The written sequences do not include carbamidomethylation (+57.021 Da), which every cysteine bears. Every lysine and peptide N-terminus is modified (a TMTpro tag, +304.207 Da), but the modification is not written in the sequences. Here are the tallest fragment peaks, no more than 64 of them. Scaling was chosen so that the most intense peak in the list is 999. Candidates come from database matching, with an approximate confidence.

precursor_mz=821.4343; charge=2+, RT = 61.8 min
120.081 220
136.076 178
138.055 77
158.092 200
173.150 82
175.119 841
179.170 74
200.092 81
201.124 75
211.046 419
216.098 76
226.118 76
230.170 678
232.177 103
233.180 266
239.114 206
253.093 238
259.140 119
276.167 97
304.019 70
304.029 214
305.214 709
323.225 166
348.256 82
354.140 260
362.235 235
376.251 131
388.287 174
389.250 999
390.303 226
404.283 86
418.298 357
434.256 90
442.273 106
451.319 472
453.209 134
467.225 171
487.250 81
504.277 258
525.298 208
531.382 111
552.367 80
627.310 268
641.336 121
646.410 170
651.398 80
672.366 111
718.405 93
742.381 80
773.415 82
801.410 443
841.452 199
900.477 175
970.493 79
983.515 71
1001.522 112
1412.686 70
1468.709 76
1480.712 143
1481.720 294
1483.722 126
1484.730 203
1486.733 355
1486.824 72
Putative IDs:
1) GYFEVTHDITR	0.99
Modified residues: only the fixed ones
Monoisotopic mass: 1640.8483 Da
Cleavages seen: 10 of 10
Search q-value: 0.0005
Neutral mass: 1640.854 Da
Residues the ladder does not order: none
Matched peaks:
Imm-F 120.08
Imm-Y 136.08
y1-NH3 158.09
y1 175.12
y2-NH3 259.14
y2 276.17
intact tag 305.21
internal THD 354.14
b1 362.24
y3 389.25
internal VTHD 453.21
internal EVTH 467.23
y4-NH3 487.25
y4 504.28
b2 525.30
b8++ 627.31
y5 641.34
b3 672.37
y6 742.38
a4 773.42
b4 801.41
y7 841.45
b5 900.48
y8 970.49
b6-H2O 983.52
b6 1001.52

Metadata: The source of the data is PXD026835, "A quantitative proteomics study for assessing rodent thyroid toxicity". Taxonomy: Rattus norvegicus. Sample details: strain: Wistar (RjHan:WI), male; material: liver; fraction: 2. The digesting enzyme was trypsin. Which instrument and fragmentation? Q Exactive HF and HCD.